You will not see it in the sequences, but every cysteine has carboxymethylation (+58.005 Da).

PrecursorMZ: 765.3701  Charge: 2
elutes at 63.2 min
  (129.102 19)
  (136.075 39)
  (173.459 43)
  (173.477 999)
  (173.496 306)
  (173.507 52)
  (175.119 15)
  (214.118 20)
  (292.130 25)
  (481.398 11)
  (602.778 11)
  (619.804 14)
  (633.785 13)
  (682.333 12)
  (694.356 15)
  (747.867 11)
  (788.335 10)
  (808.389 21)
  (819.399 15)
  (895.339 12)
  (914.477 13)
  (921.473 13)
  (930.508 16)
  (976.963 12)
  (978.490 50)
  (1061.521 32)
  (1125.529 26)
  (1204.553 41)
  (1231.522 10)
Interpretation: AGYLM(ox)GLNSAEM(ox)LK (90%)
Modified residues: oxidation on M5 and oxidation on M12 | Calculated monoisotopic mass: 1528.7266 Da | Explained intensity: 10% | Bonds covered: 5 of 13 | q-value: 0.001 | Neutral mass: 1528.726 Da | Order taken from the database: A1-Y3, N8-K14
Ion assignments: y9 = 978.490, Y immonium = 136.075, y10 = 1125.529, b3 = 292.130, y7 = 808.389, y1-H2O = 129.102, y8 = 921.473

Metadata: The biological material was derived from Sus scrofa. Sample conditions: material: vocal fold; treatment: native (not decellularized). The digestion used trypsin. Instrument for these spectra: Orbitrap Fusion.